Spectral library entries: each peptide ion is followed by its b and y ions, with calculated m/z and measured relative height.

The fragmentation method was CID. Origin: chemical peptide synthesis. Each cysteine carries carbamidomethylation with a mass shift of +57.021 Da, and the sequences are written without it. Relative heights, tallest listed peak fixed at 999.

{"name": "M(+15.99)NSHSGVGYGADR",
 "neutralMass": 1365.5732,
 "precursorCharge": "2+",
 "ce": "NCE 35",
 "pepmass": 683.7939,
 "mz": [638.289, 881.411, 794.379, 1018.470, 630.230, 729.298, 1192.469, 418.204, 553.255, 573.209, 1105.502, 486.177, 509.739, 262.086, 581.268, 737.358, 949.383, 349.118, 610.276, 786.320, 290.146, 503.706, 1077.442],
 "rel": [999, 911, 646, 323, 294, 294, 264, 206, 206, 176, 176, 147, 147, 118, 118, 118, 118, 88, 88, 59, 29, 29, 29],
 "label": ["y6", "y9", "y8", "y10", "b6", "b7", "b12", "y4", "y11 2+", "b5", "y11", "b4", "y10 2+", "b2", "y5", "y7", "b9", "b3", "y12 2+", "b8", "y2", "b10 2+", "b11"]}

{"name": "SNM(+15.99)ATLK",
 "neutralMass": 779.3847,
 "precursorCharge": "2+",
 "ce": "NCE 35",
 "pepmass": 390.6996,
 "mz": [579.317, 432.282, 202.082, 147.113, 260.197, 347.184, 361.245, 521.202, 634.286, 290.162, 349.118, 420.155, 693.360],
 "rel": [999, 440, 330, 300, 270, 270, 260, 220, 160, 130, 130, 70, 70],
 "label": ["y5", "y4", "b2", "y1", "y2", "y6 2+", "y3", "b5", "b6", "y5 2+", "b3", "b4", "y6"]}

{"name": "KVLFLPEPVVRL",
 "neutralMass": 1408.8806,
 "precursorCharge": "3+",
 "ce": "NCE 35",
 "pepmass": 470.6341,
 "mz": [292.200, 583.393, 601.407, 405.248, 414.255, 827.503, 349.734, 387.271, 488.323, 461.790, 486.340, 341.255, 462.781, 512.315, 639.900, 228.171, 301.207, 641.400, 712.435, 809.488, 535.324],
 "rel": [999, 649, 579, 509, 430, 290, 140, 100, 90, 60, 60, 40, 30, 30, 30, 20, 20, 20, 20, 20, 10],
 "label": ["y5 2+", "y5", "b5", "y7 2+", "b7 2+", "b7", "b6 2+", "y3", "b4", "y8 2+", "y4", "b3", "b8 2+", "b9 2+", "b11 2+", "b2", "b5 2+", "y11 2+", "y6", "y7", "y9 2+"]}

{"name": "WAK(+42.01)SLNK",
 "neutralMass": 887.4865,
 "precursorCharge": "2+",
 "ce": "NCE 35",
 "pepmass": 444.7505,
 "mz": [631.377, 702.414, 428.229, 461.272, 258.124, 261.156, 742.388, 147.113, 316.192, 374.240, 628.345, 231.140, 515.261],
 "rel": [999, 370, 310, 280, 250, 70, 60, 40, 30, 30, 30, 20, 20],
 "label": ["y5", "y6", "b3", "y4", "b2", "y2", "b6", "y1", "y5 2+", "y3", "b5", "y4 2+", "b4"]}

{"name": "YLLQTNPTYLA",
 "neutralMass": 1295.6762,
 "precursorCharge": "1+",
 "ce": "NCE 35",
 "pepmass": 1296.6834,
 "mz": [1207.636, 1094.552, 733.388, 931.488, 564.303, 1020.536, 907.452, 678.346, 518.297, 830.441, 779.393, 1133.620],
 "rel": [999, 809, 230, 200, 130, 120, 80, 60, 30, 30, 10, 10],
 "label": ["b10", "b9", "b6", "b8", "y5", "y9", "y8", "y6", "b4", "b7", "y7", "y10"]}

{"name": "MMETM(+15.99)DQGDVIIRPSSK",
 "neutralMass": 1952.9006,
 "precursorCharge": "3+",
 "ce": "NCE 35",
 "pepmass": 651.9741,
 "mz": [846.417, 781.896, 911.937, 640.214, 731.372, 600.341, 263.088, 450.287, 536.311, 392.131, 574.331, 687.415, 418.230, 755.241, 800.499, 400.753, 493.179, 507.801, 768.846, 899.567, 344.211, 860.889, 904.405, 1055.348, 1154.416, 657.854, 1071.616, 1199.674],
 "rel": [999, 729, 519, 230, 210, 140, 110, 100, 100, 80, 80, 60, 40, 40, 40, 30, 30, 30, 30, 30, 20, 20, 20, 20, 20, 10, 10, 10],
 "label": ["y15 2+", "y14 2+", "y16 2+", "b5", "y13 2+", "y11 2+", "b2", "y8 2+", "y10 2+", "b3", "y5", "y6", "y4", "b6", "y7", "y7 2+", "b4", "y9 2+", "b13 2+", "y8", "y6 2+", "b15 2+", "b16 2+", "b9", "b10", "y12 2+", "y10", "y11"]}

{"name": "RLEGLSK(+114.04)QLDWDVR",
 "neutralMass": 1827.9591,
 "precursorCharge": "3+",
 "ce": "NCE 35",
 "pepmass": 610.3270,
 "mz": [274.187, 778.397, 569.341, 690.321, 570.330, 803.405, 575.294, 627.844, 656.373, 720.883, 931.463, 399.235, 513.788, 827.931, 898.510, 389.214, 587.304, 630.820, 456.257, 715.873, 270.192, 175.119, 449.759, 687.362, 1026.569, 1139.653, 285.174, 466.235, 836.936],
 "rel": [999, 709, 699, 659, 599, 539, 440, 350, 350, 250, 220, 130, 120, 120, 120, 110, 100, 100, 70, 50, 40, 30, 30, 30, 30, 30, 10, 10, 10],
 "label": ["y2", "b12 2+", "b5", "y5", "b9 2+", "y6", "y4", "b10 2+", "b6", "b11 2+", "y7", "b3", "b8 2+", "b13 2+", "b7", "y3", "y8 2+", "y9 2+", "b4", "y11 2+", "b2", "y1", "b7 2+", "y10 2+", "b8", "b9", "b5 2+", "y7 2+", "y13 2+"]}

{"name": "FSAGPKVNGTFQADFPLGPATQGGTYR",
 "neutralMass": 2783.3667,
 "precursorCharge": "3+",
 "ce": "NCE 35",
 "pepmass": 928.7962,
 "mz": [1217.627, 950.469, 1007.490, 609.317, 889.449, 784.381, 917.960, 682.852, 775.884, 710.846, 1567.754, 553.273, 1116.558, 782.379, 832.907, 1120.575, 681.331, 1305.659, 475.738, 1420.686, 504.249, 913.447, 1052.529, 1364.696, 496.251, 839.913, 1106.563, 1479.723, 959.495, 992.482, 1002.005, 1173.579, 653.333, 687.382, 801.425, 853.416, 1234.621, 1550.760, 1834.912, 617.814, 740.365, 1224.103, 439.230, 963.971, 1049.503, 1777.891, 338.182, 588.314, 858.447, 966.486, 1099.037, 1145.069, 1240.122, 1211.611, 1275.640, 1319.156],
 "rel": [999, 719, 699, 559, 549, 539, 529, 430, 420, 370, 310, 200, 160, 140, 140, 140, 130, 130, 120, 120, 110, 100, 100, 80, 70, 70, 70, 70, 60, 60, 60, 60, 50, 50, 50, 50, 50, 50, 50, 40, 40, 40, 30, 30, 30, 30, 20, 20, 20, 20, 20, 20, 20, 10, 10, 10],
 "label": ["y12", "y9", "y10", "y12 2+", "b17 2+", "b15 2+", "b18 2+", "y13 2+", "y15 2+", "b14 2+", "b15", "y5", "b22 2+", "y7", "b16 2+", "y11", "y6", "b13", "y9 2+", "b14", "y10 2+", "y17 2+", "b21 2+", "y13", "y4", "y16 2+", "b11", "y14", "b10", "y19 2+", "b20 2+", "b24 2+", "b13 2+", "b7", "b8", "y8", "b12", "y15", "b18", "b12 2+", "y14 2+", "b25 2+", "y3", "y18 2+", "y20 2+", "b17", "y2", "b6", "b9", "b19 2+", "y21 2+", "b23 2+", "y24 2+", "y23 2+", "y25 2+", "y26 2+"]}

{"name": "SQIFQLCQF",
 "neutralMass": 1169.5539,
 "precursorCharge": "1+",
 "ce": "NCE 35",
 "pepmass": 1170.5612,
 "mz": [1005.482, 717.393, 877.424, 842.387, 695.318, 955.471, 604.309, 567.260, 454.175, 476.250, 1083.529, 329.182],
 "rel": [999, 699, 599, 559, 270, 260, 200, 120, 110, 60, 30, 10],
 "label": ["b8", "b6", "b7", "y6", "y5", "y7", "b5", "y4", "y3", "b4", "y8", "b3"]}

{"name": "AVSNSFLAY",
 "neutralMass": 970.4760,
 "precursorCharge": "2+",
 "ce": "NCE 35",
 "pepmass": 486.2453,
 "mz": [790.409, 182.081, 253.118, 719.372, 366.202, 459.220, 513.271, 372.188, 606.288, 600.303, 258.145, 801.378, 171.113, 714.346],
 "rel": [999, 749, 290, 290, 200, 200, 200, 170, 150, 60, 30, 30, 20, 20],
 "label": ["b8", "y1", "y2", "b7", "y3", "b5", "y4", "b4", "b6", "y5", "b3", "y7", "b2", "y6"]}

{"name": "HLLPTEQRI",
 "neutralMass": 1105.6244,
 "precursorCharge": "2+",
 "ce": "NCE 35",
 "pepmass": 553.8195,
 "mz": [743.405, 856.489, 346.192, 251.150, 364.234, 416.262, 969.573, 691.377, 488.272, 372.206, 545.304, 428.748, 646.352],
 "rel": [999, 759, 619, 569, 230, 130, 90, 70, 60, 40, 40, 20, 20],
 "label": ["y6", "y7", "b6 2+", "b2", "b3", "y3", "y8", "b6", "b8 2+", "y6 2+", "y4", "y7 2+", "y5"]}

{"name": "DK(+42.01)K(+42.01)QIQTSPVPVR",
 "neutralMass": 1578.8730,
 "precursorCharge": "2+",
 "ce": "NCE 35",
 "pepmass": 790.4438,
 "mz": [371.240, 1209.647, 567.361, 883.500, 654.393, 697.388, 755.441, 1013.526, 996.584, 1124.642, 926.494, 456.245, 647.878, 1294.748, 286.140, 825.446, 584.304, 1405.769, 732.930, 470.309],
 "rel": [999, 949, 679, 559, 529, 519, 420, 390, 370, 370, 360, 300, 280, 270, 190, 160, 150, 140, 60, 30],
 "label": ["y3", "b10", "y5", "y8", "y6", "b5", "y7", "b8", "y9", "y10", "b7", "b3", "y11 2+", "y11", "b2", "b6", "b4", "b12", "y12 2+", "y4"]}